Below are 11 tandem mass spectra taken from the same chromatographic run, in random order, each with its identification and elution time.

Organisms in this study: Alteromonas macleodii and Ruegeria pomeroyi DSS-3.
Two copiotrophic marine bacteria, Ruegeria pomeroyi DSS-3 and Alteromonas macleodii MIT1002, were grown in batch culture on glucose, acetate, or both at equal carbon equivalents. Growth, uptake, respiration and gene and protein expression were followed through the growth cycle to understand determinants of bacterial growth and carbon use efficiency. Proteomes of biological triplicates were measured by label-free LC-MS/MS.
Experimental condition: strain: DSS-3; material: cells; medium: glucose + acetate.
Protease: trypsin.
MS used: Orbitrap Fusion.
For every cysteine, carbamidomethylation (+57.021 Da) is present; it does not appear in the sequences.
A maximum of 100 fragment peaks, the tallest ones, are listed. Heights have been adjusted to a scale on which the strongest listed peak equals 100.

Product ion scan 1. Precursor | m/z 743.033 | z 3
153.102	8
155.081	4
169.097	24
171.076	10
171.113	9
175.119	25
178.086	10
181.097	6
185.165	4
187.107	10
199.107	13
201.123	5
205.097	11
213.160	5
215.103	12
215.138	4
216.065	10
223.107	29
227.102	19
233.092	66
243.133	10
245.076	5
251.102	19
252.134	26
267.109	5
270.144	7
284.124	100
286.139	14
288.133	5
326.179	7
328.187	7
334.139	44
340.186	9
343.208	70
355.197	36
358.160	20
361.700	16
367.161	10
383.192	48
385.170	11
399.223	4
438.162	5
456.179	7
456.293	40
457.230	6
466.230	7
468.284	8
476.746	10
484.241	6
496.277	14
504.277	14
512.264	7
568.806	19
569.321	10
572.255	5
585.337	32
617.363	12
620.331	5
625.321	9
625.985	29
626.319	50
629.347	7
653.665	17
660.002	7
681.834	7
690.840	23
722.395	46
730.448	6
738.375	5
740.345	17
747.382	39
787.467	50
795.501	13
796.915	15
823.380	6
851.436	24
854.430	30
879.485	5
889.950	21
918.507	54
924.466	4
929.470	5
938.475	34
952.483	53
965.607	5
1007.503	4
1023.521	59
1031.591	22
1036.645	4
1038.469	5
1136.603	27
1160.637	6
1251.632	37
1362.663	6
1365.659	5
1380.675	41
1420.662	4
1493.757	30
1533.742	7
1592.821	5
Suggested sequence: YSTPADVLEDLATEHELPAR - 99%
Fragment ions: 169.097 int. PA, 171.113 int. TP-28, 175.119 y1, 181.097 int. TP-18, 185.165 int. VL-28, 187.107 int. DV-28, 199.107 int. TP, 213.160 int. VL, 215.103 int. DV, 215.138 int. LE-28, 223.107 a2, 233.092 b2-18, 243.133 int. LE, 245.076 int. ED, 251.102 b2, 252.134 int. TPA-18, 267.109 int. EH, 270.144 int. TPA, 284.124 int. PAD, 286.139 int. STP, 326.179 y3-17, 328.187 int. DVL, 334.139 b3-18, 340.186 int. ELP, 343.208 y3, 358.160 int. LED, 361.700 y6(2+), 383.192 int. PADV, 385.170 int. TPAD, 399.223 int. ADVL, 456.293 y4, 457.230 int. DVLE, 476.746 y8(2+), 496.277 int. PADVL, 512.264 y9(2+), 568.806 y10(2+), 585.337 y5, 625.321 int. PADVLE, 625.985 y17(3+), 626.319 y11(2+), 681.834 y12-18(2+), 690.840 y12(2+), 722.395 y6, 738.375 y13-18(2+), 747.382 y13(2+), 796.915 y14(2+), 851.436 y7, 854.430 y15(2+), 889.950 y16(2+), 929.470 y17-18(2+), 938.475 y17(2+), 952.483 y8, 1023.521 y9, 1136.603 y10, 1251.632 y11, 1362.663 y12-18, 1380.675 y12, 1493.757 y13, 1592.821 y14
Probable co-eluting peptide: DGGPELMGLISLER/2 at m/z 743.88, with 504.277 y4, 617.363 y5, 730.448 y6, 787.467 y7, 918.507 y8, 1031.591 y9, 1160.637 y10
Eluted at 121.0 min

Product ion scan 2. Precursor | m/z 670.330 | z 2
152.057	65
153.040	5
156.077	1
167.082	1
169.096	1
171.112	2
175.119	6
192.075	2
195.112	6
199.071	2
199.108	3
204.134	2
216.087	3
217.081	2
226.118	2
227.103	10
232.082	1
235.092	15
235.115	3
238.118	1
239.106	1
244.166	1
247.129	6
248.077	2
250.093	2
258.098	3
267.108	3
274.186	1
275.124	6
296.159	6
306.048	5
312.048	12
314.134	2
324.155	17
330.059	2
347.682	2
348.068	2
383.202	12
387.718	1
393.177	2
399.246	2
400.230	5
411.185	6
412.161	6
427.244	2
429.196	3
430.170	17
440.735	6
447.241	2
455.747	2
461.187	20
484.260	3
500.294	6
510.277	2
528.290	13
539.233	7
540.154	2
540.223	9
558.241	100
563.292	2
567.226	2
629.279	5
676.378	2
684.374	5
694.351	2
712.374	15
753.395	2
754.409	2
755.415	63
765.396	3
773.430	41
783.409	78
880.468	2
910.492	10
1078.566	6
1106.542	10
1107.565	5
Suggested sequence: YEHHPLYPQR - 99%
Fragment ions: 175.119 y1, 383.202 y3-17, 400.230 y3, 412.161 b3-18, 430.170 b3, 455.747 y7(2+), 539.233 a4, 563.292 y4, 567.226 b4, 676.378 y5, 773.430 y6, 910.492 y7
Probable co-eluting peptide: RAGAATPSAPPESE/2 at m/z 670.82, with 235.092 y2, 427.244 b5, 461.187 y4, 528.290 b6, 558.241 y5, 629.279 y6, 712.374 b8, 783.409 b9, 880.468 b10
Eluted at 37.6 min

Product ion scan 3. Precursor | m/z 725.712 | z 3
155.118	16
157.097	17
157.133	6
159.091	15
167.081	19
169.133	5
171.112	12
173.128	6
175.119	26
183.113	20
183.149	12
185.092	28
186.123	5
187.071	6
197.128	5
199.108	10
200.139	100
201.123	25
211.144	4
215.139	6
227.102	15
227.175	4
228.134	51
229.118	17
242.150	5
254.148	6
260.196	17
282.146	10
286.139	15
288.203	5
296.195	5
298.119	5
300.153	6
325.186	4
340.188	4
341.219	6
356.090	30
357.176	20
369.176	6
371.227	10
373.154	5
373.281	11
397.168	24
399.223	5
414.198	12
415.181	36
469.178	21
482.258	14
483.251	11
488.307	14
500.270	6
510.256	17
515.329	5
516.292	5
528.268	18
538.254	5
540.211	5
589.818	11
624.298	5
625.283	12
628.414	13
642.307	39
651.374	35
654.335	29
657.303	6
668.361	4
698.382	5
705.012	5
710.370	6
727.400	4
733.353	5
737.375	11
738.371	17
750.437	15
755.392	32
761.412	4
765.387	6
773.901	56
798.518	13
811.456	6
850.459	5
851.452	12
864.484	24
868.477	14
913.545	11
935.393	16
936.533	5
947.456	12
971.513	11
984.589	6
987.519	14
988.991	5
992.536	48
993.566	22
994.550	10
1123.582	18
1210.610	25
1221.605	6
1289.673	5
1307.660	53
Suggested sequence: NIEGLDILPSMGANVYDILK - 90%
Fragment ions: 157.097 int. PS-28, 167.081 int. PS-18, 171.112 int. GL, 183.149 int. LP-28, 185.092 int. PS, 187.071 int. EG, 200.139 a2, 201.123 int. LD-28, 211.144 int. LP, 227.175 int. IL, 228.134 b2, 229.118 int. LD, 260.196 y2, 282.146 int. IEG-18, 286.139 int. GLD, 300.153 int. IEG, 357.176 b3, 373.154 int. PSMG, 373.281 y3, 397.168 b4-17, 399.223 int. GLDI, 414.198 b4, 415.181 int. EGLD, 488.307 y4, 510.256 b5-17, 624.298 b6-18, 625.283 b6-17, 642.307 b6, 651.374 y5, 654.335 y12(2+), 727.400 a7, 737.375 b7-18, 738.371 b7-17, 750.437 y6, 755.392 b7, 850.459 b8-18, 851.452 b8-17, 864.484 y7, 868.477 b8, 992.536 y9, 1123.582 y10, 1210.610 y11, 1307.660 y12
Eluted at 139.2 min

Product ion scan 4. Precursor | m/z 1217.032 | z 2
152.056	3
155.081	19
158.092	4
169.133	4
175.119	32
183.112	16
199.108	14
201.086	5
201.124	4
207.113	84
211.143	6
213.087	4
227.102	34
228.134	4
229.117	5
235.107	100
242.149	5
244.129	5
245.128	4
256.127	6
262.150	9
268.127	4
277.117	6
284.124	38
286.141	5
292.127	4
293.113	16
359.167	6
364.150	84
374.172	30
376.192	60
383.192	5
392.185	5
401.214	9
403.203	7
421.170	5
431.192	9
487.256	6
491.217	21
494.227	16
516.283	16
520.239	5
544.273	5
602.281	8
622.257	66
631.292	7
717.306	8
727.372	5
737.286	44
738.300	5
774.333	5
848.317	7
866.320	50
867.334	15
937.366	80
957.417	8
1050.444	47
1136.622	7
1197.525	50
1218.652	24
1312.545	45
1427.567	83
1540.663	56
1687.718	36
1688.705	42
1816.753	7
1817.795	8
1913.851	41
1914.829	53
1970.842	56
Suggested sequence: AYEVGPEFLDDFLAEDMDNSR - 99%
Fragment ions: 155.081 int. GP, 158.092 y1-17, 175.119 y1, 199.108 int. PE-28, 201.086 int. AE, 201.124 int. EV-28, 207.113 a2, 227.102 int. PE, 229.117 int. EV, 235.107 b2, 245.128 y2-17, 262.150 y2, 268.127 int. EVG-18, 277.117 int. EF, 284.124 int. GPE, 286.141 int. EVG, 293.113 int. YE, 359.167 y3-17, 364.150 b3, 374.172 int. PEF, 376.192 y3, 383.192 int. EVGP, 431.192 int. GPEF, 487.256 int. PEFL, 491.217 y4, 520.239 b5, 602.281 int. PEFLD, 622.257 y5, 717.306 int. PEFLDD, 737.286 y6, 848.317 y7-18, 866.320 y7, 937.366 y8, 957.417 y16(2+), 1050.444 y9, 1197.525 y10, 1312.545 y11, 1427.567 y12, 1540.663 y13, 1687.718 y14, 1816.753 y15, 1913.851 y16, 1970.842 y17
Eluted at 137.9 min

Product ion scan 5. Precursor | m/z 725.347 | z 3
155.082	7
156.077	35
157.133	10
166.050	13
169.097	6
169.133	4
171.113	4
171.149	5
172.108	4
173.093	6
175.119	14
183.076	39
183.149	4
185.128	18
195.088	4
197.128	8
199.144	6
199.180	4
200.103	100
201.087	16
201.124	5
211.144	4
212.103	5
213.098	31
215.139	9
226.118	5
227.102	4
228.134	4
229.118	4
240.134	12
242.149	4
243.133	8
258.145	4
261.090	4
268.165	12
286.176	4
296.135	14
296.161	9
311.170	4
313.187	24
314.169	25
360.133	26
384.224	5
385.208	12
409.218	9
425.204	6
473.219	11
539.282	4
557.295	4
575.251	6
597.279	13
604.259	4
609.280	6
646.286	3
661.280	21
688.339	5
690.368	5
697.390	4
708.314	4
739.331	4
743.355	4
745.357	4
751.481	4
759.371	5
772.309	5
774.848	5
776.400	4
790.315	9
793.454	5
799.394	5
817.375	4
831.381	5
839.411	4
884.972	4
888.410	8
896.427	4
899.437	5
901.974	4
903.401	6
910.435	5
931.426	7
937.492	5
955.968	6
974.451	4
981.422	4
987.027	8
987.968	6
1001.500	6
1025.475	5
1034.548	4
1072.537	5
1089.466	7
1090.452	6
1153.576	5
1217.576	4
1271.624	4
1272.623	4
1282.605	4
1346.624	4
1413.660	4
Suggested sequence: AQLAELAMEKDALEGMIM[+15.9949]GH - 99%
Fragment ions: 156.077 y1, 157.133 int. LA-28, 172.108 a2, 173.093 int. AE-28, 183.076 b2-17, 185.128 int. LA, 195.088 y2-18, 200.103 b2, 201.087 int. AE, 213.098 y2, 215.139 int. EL-28, 240.134 int. EK-18, 242.149 int. QL, 243.133 int. EL, 258.145 int. EK, 261.090 int. ME, 296.135 y3-64, 296.161 b3-17, 313.187 b3, 314.169 int. LAE, 360.133 y3, 384.224 b4, 385.208 int. AELA, 409.218 y4-64, 473.219 y4, 597.279 y6-64, 604.259 y5, 609.280 y11(2+), 661.280 y6, 697.390 b7, 739.331 y13(2+), 772.309 y7-18, 774.848 y14(2+), 790.315 y7, 799.394 y15-64(2+), 831.381 y15(2+), 839.411 y8-64, 899.437 b17-17(2+), 903.401 y8, 931.426 y17(2+), 955.968 y18-64(2+), 974.451 y9, 987.968 y18(2+), 1025.475 y10-64, 1089.466 y10, 1217.576 y11, 1271.624 b12, 1272.623 b12 iso1, 1282.605 y12-64, 1346.624 y12
Eluted at 118.7 min

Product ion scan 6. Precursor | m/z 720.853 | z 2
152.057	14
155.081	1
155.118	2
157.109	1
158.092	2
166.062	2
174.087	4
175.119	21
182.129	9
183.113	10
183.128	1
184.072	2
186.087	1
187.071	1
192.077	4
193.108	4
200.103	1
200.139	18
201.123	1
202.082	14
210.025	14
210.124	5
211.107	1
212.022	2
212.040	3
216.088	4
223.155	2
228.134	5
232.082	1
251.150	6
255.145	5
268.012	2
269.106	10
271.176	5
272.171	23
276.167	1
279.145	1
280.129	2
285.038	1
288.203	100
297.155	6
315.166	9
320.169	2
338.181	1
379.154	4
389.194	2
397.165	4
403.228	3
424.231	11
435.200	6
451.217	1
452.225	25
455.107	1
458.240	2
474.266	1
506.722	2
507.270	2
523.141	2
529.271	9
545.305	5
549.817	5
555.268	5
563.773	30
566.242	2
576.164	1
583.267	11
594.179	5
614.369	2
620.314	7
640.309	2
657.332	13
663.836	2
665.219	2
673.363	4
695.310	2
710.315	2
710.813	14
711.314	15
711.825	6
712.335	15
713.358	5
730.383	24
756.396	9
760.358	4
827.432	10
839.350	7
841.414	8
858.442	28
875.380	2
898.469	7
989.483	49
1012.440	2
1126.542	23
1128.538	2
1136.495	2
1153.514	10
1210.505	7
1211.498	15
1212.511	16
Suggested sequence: NSLHMQGQAADLR - 99%
Fragment ions: 157.109 y1-18, 158.092 y1-17, 174.087 a2, 175.119 y1, 183.113 int. SL-18, 184.072 b2-18, 186.087 int. QG, 187.071 int. AD, 200.103 int. QA, 201.123 int. SL, 202.082 b2, 223.155 int. LH-28, 251.150 int. LH, 269.106 int. HM, 271.176 y2-17, 288.203 y2, 297.155 b3-18, 315.166 b3, 320.169 int. SLH-18, 338.181 int. SLH, 397.165 int. HMQ, 403.228 y3, 424.231 a4, 435.200 b4-17, 452.225 b4, 474.266 y4, 545.305 y5, 555.268 a5, 563.773 y10(2+), 566.242 b5-17, 583.267 b5, 620.314 y11(2+), 663.836 y12(2+), 673.363 y6, 712.335 parent-17(2+), 713.358 y7-17, 730.383 y7, 841.414 y8-17, 858.442 y8, 989.483 y9, 1126.542 y10, 1153.514 b11
Eluted at 49.8 min

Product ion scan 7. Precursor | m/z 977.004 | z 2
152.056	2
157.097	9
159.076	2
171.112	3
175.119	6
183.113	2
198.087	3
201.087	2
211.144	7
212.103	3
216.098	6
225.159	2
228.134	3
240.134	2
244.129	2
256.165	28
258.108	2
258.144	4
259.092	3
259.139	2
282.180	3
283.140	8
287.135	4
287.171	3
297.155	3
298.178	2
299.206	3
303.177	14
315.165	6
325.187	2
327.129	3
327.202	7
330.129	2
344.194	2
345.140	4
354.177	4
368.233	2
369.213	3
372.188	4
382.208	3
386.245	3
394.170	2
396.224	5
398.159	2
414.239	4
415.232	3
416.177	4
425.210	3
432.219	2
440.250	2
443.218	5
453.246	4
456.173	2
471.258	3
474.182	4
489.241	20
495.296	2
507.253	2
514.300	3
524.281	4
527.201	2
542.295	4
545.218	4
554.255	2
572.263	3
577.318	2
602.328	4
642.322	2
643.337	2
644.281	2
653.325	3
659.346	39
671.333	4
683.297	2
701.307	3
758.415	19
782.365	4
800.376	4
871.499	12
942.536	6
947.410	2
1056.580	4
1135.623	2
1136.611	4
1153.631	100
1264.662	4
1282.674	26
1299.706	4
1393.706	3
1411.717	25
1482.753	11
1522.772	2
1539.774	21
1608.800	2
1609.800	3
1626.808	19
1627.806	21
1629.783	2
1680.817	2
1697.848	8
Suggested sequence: GVVASGAEEPNALVGLGEGAR - 99%
Fragment ions: 157.097 b2, 159.076 int. AS, 171.112 int. VA, 175.119 y1, 198.087 int. ASG-18, 201.087 int. AE, 212.103 int. PN, 216.098 int. ASG, 228.134 int. GLG, 240.134 int. VAS-18, 256.165 b3, 258.108 int. GAE, 258.144 int. VAS, 259.092 int. EE, 283.140 int. PNA, 287.135 int. ASGA, 299.206 a4, 303.177 y3, 315.165 int. VASG, 327.202 b4, 330.129 int. AEE, 345.140 int. SGAE, 396.224 b5-18, 414.239 b5, 432.219 y4, 453.246 b6-18, 471.258 b6, 489.241 y5, 514.300 a7, 524.281 b7-18, 542.295 b7, 577.318 y12(2+), 602.328 y6, 642.322 y7-17, 643.337 a8, 653.325 b8-18, 659.346 y7, 671.333 b8, 758.415 y8, 782.365 b9-18, 800.376 b9, 871.499 y9, 942.536 y10, 1056.580 y11, 1135.623 y12-18, 1136.611 y12-17, 1153.631 y12, 1264.662 y13-18, 1282.674 y13, 1393.706 y14-18, 1411.717 y14, 1482.753 y15, 1539.774 y16, 1608.800 y17-18, 1609.800 y17-18 iso1, 1626.808 y17, 1627.806 y17 iso1, 1680.817 y18-17, 1697.848 y18
Eluted at 87.9 min

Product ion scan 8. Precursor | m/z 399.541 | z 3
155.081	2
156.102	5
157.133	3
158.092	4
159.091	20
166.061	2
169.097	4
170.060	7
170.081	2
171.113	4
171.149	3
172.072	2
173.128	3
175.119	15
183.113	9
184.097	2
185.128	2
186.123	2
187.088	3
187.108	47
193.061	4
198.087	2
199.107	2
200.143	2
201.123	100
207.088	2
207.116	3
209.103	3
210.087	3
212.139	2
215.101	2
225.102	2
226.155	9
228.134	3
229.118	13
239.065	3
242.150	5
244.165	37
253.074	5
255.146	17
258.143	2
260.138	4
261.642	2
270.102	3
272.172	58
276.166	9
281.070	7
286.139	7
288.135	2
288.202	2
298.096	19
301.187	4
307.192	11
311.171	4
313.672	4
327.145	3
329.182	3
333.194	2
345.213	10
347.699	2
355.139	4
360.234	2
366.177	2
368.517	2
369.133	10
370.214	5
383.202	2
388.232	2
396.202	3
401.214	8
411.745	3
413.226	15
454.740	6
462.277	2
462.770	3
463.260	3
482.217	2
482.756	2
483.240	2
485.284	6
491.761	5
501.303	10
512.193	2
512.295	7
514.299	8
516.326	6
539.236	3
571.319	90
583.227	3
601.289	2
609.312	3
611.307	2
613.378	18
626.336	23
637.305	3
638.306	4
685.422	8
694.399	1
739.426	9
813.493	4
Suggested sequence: DVCHALGVTPK - 99%
Fragment ions: 187.108 a2, 215.101 b2, 226.155 y2-18, 242.150 y5-18(2+), 244.165 y2, 345.213 y3, 411.745 y8(2+), 482.756 y9-18(2+), 491.761 y9(2+), 501.303 y5, 512.193 b4, 583.227 b5, 685.422 y7
Eluted at 56.1 min

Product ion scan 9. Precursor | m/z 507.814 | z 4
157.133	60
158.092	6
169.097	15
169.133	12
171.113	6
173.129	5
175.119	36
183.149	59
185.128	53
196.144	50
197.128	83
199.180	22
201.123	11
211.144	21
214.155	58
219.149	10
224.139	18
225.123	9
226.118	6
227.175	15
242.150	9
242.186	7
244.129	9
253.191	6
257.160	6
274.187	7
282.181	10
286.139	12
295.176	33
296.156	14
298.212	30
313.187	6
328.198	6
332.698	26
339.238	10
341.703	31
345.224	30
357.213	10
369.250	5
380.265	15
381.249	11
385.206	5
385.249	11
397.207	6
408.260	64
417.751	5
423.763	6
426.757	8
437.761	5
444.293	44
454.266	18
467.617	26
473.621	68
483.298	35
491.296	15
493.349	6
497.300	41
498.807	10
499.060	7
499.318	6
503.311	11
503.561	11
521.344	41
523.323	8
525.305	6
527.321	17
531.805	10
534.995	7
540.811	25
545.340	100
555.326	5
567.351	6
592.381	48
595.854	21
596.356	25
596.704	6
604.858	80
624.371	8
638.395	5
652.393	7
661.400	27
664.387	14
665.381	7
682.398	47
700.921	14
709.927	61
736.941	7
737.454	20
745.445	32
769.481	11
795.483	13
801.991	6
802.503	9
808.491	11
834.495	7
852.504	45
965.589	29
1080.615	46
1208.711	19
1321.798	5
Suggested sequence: QIALIAPIKDLGLHTVAVR - 99%
Fragment ions: 157.133 int. IA-28, 158.092 y1-17, 169.097 int. AP, 171.113 int. LG, 173.129 int. TV-28, 175.119 y1, 183.149 int. PI-28, 185.128 int. IA, 199.180 int. LI-28, 201.123 int. TV, 211.144 int. PI, 214.155 a2, 224.139 b2-18, 225.123 b2-17, 227.175 int. LI, 242.150 b2, 242.186 int. IK, 244.129 int. KD, 257.160 y2-17, 274.187 y2, 282.181 int. IAP, 286.139 int. DLG, 295.176 b3-18, 298.212 int. IAL, 313.187 b3, 328.198 y3-17, 332.698 y6-18(2+), 339.238 int. PIK, 341.703 y6(2+), 345.224 y3, 357.213 int. IKD, 369.250 int. ALIA, 408.260 b4-18, 417.751 y8-18(2+), 426.757 y8(2+), 444.293 y4, 454.266 int. PIKD, 473.621 y13(3+), 483.298 y9(2+), 497.300 y14(3+), 503.311 parent-18(4+), 503.561 parent-17(4+), 521.344 b5-18, 523.323 b10-18(2+), 531.805 y10-18(2+), 534.995 y15(3+), 540.811 y10(2+), 545.340 y5, 567.351 int. PIKDL, 592.381 b6-18, 595.854 y11-18(2+), 596.356 y11-18(2+) iso1, 604.858 y11(2+), 624.371 int. PIKDLG, 652.393 y12-18(2+), 661.400 y12(2+), 664.387 y6-18, 682.398 y6, 700.921 y13-18(2+), 709.927 y13(2+), 745.445 y14(2+), 795.483 y7, 801.991 y15(2+), 834.495 y8-18, 852.504 y8, 965.589 y9, 1080.615 y10, 1208.711 y11, 1321.798 y12
Eluted at 108.6 min

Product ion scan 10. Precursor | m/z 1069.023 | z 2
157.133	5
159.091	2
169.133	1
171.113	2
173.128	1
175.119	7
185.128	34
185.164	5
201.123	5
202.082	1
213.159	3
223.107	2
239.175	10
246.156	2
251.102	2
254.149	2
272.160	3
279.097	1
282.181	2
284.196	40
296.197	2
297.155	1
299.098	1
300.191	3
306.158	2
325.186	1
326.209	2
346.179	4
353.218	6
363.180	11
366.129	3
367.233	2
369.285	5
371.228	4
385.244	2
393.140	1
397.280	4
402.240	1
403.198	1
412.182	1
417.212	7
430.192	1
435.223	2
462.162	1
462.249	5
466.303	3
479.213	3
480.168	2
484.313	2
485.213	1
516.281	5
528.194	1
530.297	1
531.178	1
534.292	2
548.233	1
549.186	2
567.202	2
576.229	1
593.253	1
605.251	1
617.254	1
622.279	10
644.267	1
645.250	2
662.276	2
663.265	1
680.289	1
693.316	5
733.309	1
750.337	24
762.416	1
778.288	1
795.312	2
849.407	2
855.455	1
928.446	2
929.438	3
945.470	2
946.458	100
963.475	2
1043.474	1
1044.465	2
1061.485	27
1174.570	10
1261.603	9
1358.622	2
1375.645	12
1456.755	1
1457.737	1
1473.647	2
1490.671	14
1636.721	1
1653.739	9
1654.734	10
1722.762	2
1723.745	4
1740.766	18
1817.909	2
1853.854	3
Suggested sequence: IAVISYDNSIDPVGACVGMR - 99%
Fragment ions: 157.133 a2, 171.113 int. AV, 173.128 int. IS-28, 175.119 y1, 185.128 b2, 185.164 int. VI-28, 201.123 int. IS, 202.082 int. NS, 213.159 int. VI, 223.107 int. SY-28, 251.102 int. SY, 254.149 int. PVG, 279.097 int. YD, 282.181 int. VIS-18, 284.196 b3, 300.191 int. VIS, 306.158 y2, 325.186 int. PVGA, 363.180 y3, 366.129 int. SYD, 369.285 a4, 371.228 int. AVIS, 393.140 int. YDN, 397.280 b4, 430.192 int. DNSI, 462.249 y4, 466.303 b5-18, 479.213 int. ISYD, 484.313 b5, 605.251 y5-17, 622.279 y5, 693.316 y6, 733.309 y7-17, 750.337 y7, 849.407 y8, 929.438 y9-17, 945.470 b9-18, 946.458 y9, 963.475 b9, 1043.474 y10-18, 1044.465 y10-17, 1061.485 y10, 1174.570 y11, 1261.603 y12, 1358.622 y13-17, 1375.645 y13, 1473.647 y14-17, 1490.671 y14, 1636.721 y15-17, 1653.739 y15, 1654.734 y15 iso1, 1722.762 y16-18, 1723.745 y16-17, 1740.766 y16, 1853.854 y17
Eluted at 102.3 min

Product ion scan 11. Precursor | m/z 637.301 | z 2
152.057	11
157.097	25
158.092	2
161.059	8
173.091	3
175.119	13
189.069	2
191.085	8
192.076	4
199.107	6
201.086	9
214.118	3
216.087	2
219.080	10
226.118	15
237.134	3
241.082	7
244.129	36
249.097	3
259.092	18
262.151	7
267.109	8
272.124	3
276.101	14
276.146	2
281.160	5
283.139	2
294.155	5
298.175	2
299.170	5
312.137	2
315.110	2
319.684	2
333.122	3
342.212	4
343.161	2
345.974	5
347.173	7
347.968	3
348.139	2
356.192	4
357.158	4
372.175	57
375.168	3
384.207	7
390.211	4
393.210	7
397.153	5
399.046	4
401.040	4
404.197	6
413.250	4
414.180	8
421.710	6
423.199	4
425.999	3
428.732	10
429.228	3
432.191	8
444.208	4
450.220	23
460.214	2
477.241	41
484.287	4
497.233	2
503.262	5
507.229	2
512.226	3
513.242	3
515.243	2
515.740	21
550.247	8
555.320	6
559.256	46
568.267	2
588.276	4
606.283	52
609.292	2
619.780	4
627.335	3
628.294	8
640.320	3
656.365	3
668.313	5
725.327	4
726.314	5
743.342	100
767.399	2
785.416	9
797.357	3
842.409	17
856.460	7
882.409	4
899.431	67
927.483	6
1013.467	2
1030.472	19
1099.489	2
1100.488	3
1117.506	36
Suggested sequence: GVSMGVHESQSR - 99%
Fragment ions: 157.097 b2, 158.092 y1-17, 175.119 y1, 189.069 int. MG, 191.085 int. SM-28, 219.080 int. SM, 226.118 b3-18, 237.134 int. VH, 244.129 b3, 249.097 int. HE-18, 262.151 y2, 267.109 int. HE, 276.101 int. SMG, 294.155 int. GVH, 347.173 a4, 357.158 b4-18, 372.175 y6(2+), 375.168 b4, 390.211 y3, 404.197 a5, 414.180 b5-18, 421.710 y7(2+), 423.199 int. GVHE, 432.191 b5, 450.220 y8(2+), 460.214 y4-17, 477.241 y4, 507.229 y9-17(2+), 515.740 y9(2+), 550.247 b11(2+), 559.256 y10(2+), 588.276 y5-18, 606.283 y5, 628.294 parent-18(2+), 640.320 a7, 668.313 b7, 725.327 y6-18, 726.314 y6-17, 743.342 y6, 797.357 b8, 842.409 y7, 882.409 y8-17, 899.431 y8, 1030.472 y9, 1099.489 b11, 1100.488 y10-17, 1117.506 y10
Eluted at 36.3 min